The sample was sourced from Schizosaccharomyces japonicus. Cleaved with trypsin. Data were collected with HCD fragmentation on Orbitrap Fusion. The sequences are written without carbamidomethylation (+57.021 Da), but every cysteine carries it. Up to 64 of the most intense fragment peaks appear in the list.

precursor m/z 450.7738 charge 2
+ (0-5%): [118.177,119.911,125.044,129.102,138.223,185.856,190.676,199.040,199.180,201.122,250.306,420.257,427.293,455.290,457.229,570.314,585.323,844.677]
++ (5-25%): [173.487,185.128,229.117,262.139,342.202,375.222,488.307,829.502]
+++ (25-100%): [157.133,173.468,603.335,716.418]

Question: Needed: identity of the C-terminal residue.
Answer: Lysine, written K.

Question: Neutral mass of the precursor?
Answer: From (m/z − 1.00728) × 2 we get 899.533 Da.

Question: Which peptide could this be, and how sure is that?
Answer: {"ALLDLIDK": 0.99}

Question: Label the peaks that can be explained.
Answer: 129.102 (y1-H2O+), 157.133 (a2+), 185.128 (b2+), 201.122 (int(LD-CO)), 229.117 (int(LD)), 262.139 (y2+), 342.202 (int(LLD)), 375.222 (y3+), 457.229 (int(DLID)), 488.307 (y4+), 585.323 (y5-H2O+), 603.335 (y5+), 716.418 (y6+), 829.502 (y7+)

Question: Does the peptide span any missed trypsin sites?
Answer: Missed cleavages: none.

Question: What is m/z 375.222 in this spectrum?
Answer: It is y3+ at m/z 375.222: the last 3 residues (IDK), charge 1+.

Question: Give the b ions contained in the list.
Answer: b2.

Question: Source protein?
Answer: Pyruvate decarboxylase (SJAG_04842, B6K7W8), residues 34 to 41; the same sequence is also encoded elsewhere (other genes: 1).